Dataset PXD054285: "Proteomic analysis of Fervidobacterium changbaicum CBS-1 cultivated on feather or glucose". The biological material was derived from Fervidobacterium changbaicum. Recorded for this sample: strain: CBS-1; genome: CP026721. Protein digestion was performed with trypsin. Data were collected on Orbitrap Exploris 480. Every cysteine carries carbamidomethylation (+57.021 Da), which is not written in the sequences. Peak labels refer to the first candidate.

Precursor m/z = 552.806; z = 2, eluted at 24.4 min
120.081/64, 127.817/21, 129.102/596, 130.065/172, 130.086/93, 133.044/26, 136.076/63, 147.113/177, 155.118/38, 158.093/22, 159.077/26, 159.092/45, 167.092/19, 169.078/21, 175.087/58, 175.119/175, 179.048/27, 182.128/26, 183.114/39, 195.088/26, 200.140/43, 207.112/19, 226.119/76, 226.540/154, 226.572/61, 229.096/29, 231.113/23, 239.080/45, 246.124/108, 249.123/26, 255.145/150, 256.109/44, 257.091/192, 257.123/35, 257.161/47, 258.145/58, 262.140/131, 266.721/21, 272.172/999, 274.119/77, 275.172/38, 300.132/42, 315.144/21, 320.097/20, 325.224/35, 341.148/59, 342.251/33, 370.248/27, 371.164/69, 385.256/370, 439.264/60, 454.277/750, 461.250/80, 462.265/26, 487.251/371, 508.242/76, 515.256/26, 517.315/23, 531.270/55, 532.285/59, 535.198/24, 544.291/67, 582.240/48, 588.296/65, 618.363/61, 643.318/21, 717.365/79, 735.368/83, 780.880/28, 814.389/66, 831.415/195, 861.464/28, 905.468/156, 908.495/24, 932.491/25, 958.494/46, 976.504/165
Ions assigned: 120.081 [immonium F] | 129.102 [y1-H2O+] | 130.086 [y1-NH3+] | 147.113 [y1+] | 182.128 [b2-H2O+] | 183.114 [b2-NH3+] | 200.140 [b2+] | 257.161 [b3+] | 262.140 [y2+] | 341.148 [PQD internal] | 342.251 [a4+] | 370.248 [b4+] | 487.251 [y4+] | 517.315 [b5+] | 544.291 [parent-NH3++] | 588.296 [y5+] | 618.363 [b6+] | 717.365 [y6-H2O+] | 735.368 [y6+] | 831.415 [y7-NH3+] | 905.468 [y8+] | 958.494 [b9+] | 976.504 [y9+]
Candidate peptides:
1) KAGLFTPQDK (confident)
Modified residues: none
Calculated monoisotopic mass: 1103.5975 Da
Share of listed intensity explained: 35%
Bond coverage: 8 of 9
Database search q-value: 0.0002
Species: Fervidobacterium changbaicum
Order not shown by the fragments: P7-Q8